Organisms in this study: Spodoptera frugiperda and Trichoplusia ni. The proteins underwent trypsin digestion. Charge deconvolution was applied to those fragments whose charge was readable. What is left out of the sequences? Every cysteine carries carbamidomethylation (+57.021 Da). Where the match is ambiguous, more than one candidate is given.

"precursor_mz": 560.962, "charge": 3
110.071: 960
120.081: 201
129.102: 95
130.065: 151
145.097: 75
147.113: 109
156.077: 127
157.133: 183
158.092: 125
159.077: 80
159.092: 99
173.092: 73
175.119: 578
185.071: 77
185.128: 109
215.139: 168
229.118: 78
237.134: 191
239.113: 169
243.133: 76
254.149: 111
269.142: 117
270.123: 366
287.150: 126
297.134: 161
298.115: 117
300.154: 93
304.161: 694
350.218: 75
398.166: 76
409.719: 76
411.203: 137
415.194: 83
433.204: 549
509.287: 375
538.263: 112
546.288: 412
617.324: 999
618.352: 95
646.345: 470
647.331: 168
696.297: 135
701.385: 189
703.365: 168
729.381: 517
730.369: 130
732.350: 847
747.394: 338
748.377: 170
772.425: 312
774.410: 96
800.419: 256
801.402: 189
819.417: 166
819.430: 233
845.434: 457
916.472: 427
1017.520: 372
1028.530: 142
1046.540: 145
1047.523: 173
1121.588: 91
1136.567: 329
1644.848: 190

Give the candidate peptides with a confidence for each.
QWLVHTALDALEER, probability 99%

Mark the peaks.
y5 (617.324) | immonium H (110.071) | y6 (732.350) | y2 (304.161) | y1 (175.119) | y3 (433.204) | b5-H2O (646.345) | y7 (845.434) | y8 (916.472) | y4 (546.288) | b4-H2O (509.287) | y9 (1017.520) | b6-H2O (747.394) | y10-H2O (1136.567) | internal VH (237.134) | internal AL-CO (157.133) | b9-NH3 (1047.523) | b6-NH3 (748.377) | internal HT (239.113) | internal LE-CO (215.139) | b5-NH3 (647.331) | b7-NH3 (819.417) | b2-H2O (297.134) | b9-H2O (1046.540) | b3-NH3 (411.203) | a2 (287.150) | y1-NH3 (158.092) | b2-NH3 (298.115) | internal AL (185.128) | immonium W (159.092) | internal ALD (300.154) | y3-H2O (415.194) | internal LD (229.118) | internal LE (243.133) | b7-H2O^2 (409.719) | internal LVH (350.218) | internal TA-CO (145.097) | internal TA (173.092)

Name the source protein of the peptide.
Small ribosomal subunit protein uS10 (SFRICE_016791, A0A2H1WSU2, Spodoptera frugiperda), residues 33 to 46 (not unique: other genes encoding it, 2).

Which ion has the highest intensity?
The ion y5 accounts for m/z 617.324: the last 5 residues (ALEER), charge 1+.